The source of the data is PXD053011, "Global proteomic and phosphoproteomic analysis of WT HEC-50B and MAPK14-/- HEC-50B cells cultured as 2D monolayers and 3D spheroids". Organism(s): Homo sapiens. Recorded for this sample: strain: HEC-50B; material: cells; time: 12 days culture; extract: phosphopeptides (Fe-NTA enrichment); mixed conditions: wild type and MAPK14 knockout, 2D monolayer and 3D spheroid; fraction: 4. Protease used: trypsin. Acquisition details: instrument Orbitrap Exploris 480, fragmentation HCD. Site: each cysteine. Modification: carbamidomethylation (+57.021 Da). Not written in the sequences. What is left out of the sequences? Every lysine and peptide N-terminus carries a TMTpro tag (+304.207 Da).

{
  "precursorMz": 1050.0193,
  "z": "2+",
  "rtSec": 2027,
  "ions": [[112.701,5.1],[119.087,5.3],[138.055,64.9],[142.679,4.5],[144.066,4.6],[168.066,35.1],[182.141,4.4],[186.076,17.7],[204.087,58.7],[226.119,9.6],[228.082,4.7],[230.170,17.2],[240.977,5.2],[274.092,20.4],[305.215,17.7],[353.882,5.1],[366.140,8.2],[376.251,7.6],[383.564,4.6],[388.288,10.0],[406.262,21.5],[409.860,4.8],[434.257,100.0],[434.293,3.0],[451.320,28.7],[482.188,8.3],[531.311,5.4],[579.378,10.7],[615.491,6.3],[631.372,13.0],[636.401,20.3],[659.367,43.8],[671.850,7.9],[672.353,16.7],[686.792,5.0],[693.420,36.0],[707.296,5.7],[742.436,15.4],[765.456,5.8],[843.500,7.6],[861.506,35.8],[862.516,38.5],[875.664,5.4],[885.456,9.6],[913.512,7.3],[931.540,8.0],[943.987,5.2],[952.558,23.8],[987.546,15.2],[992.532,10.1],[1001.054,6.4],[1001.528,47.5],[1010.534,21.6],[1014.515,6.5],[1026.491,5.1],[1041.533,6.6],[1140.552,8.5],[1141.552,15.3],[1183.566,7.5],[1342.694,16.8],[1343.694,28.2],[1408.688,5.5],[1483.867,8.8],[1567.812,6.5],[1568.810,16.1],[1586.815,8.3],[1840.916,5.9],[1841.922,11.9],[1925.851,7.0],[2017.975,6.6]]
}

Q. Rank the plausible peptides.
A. EPQPEEGS(ph)PAGGQK [99%]

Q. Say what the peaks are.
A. 434.257 -> b1, 659.367 -> b3, 862.516 -> y6 iso1, 693.420 -> y4, 861.506 -> y6, 451.320 -> y1, 406.262 -> a1, 636.401 -> y3, 305.215 -> intact tag, 1342.694 -> y11-H3PO4, 987.546 -> y8-H3PO4, 631.372 -> a3, 579.378 -> y2, 885.456 -> b5, 226.119 -> PAG internal, 1140.552 -> b8-H3PO4, 671.850 -> y11-H3PO4++, 1014.515 -> b6, 1567.812 -> y13-H3PO4, 531.311 -> b2, 434.293 -> y1-NH3

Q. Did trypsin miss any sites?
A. It has none.

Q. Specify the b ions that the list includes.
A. b1, b2, b3, b5 and b6.

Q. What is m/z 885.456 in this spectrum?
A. The peak at m/z 885.456 is b5: the first 5 residues (EPQPE), charge 1+.